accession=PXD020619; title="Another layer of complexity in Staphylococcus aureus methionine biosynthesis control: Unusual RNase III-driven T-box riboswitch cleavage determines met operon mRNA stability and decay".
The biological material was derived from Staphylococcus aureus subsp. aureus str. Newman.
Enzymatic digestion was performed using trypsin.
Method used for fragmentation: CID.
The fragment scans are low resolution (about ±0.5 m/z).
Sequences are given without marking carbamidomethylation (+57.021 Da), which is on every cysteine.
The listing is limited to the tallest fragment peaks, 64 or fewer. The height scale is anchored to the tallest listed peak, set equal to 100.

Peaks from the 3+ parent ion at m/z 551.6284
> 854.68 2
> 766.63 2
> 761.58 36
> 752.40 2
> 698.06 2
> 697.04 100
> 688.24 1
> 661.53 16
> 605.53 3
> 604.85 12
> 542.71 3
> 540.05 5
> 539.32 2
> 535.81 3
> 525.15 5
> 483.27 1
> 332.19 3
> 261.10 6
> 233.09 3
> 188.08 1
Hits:
  MEALNEYIR(+10.01)PQLR(+10.01) 90%
Mods: a heavy SILAC label on R9 and a heavy SILAC label on R13 | Formula: C59[13C]12H117N13[15N]8O21S | Calculated monoisotopic mass: 1651.8619 Da | Error: +0.9 ppm | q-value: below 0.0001 | Species: Staphylococcus aureus
Interpreted peaks:
- y9++, 604.85
- y10++ +L, 661.53
- y11++ +A, 697.04
- y12++ +E, 761.58
- b2 +ME, 261.10
- b3 +A, 332.19
- b6 +LNE, 688.24
- y12-H2O++, 752.40
- a2, 233.09